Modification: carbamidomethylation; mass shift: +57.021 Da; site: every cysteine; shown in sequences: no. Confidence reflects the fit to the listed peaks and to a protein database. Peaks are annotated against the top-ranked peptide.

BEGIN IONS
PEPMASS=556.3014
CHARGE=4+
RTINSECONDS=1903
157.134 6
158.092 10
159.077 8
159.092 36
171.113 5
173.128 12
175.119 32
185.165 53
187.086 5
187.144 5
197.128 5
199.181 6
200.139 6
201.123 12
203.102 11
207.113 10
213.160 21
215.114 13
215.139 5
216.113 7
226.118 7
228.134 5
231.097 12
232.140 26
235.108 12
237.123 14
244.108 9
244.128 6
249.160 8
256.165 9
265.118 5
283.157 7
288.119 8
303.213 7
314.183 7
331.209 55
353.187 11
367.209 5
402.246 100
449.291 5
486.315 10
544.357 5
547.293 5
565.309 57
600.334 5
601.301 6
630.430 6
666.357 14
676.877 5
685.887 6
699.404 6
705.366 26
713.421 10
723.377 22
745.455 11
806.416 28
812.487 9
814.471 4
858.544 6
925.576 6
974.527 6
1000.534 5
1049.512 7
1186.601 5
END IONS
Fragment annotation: y_1 +R at 175.119; y_2 +G at 232.140; y_3 +V at 331.209; y_4 +A at 402.246; y_5 +Y at 565.309; y_5++ at 283.157; y_6 +T at 666.357; y_7 +G at 723.377; b_2 +IV at 213.160; b_6 at 699.404; b_7 +L at 812.487; b_8 +L at 925.576; y_1-NH3 at 158.092; y_2-NH3 at 215.114; y_3-NH3 at 314.183; y_7-H2O at 705.366; y_7-H2O++ at 353.187; y_8-H2O at 806.416; y_10-H2O at 1049.512; a_2 at 185.165; internal-TG at 159.077; internal-AV at 171.113; internal-LT-CO at 187.144; internal-LT-H2O at 197.128; internal-TE-CO at 203.102; internal-YA-CO at 207.113; internal-LT at 215.139; internal-GW-CO at 216.113; internal-AVG at 228.134; internal-TE at 231.097; internal-YA at 235.108; internal-TY-CO at 237.123; internal-GW at 244.108; internal-KD at 244.128; internal-TY at 265.118; internal-TEG at 288.119; immonium W at 159.092
Peptide: IVKDKDLLTEGWTGTYAVGR
Estimated probability: 99%
Next best: n/a
Modified residues: none | Elemental formula: C100H160N26O31 | Precursor mass error: +1.0 ppm | Explained intensity: 79% | Cleavages seen: 11 of 19 | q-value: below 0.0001 | Organism: Aliivibrio salmonicida | Neutral mass: 2221.176 Da | Order not shown by the fragments: I1-V2, K3-D6, T9-T13

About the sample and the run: The sample was sourced from Aliivibrio salmonicida LFI1238. Sample details: strain: LFI1238; medium: minimal medium with 1% beta-chitin as sole carbon source; time: mid-exponential phase. Digestion enzyme: trypsin. Precursors were fragmented using HCD; instrument: Q Exactive.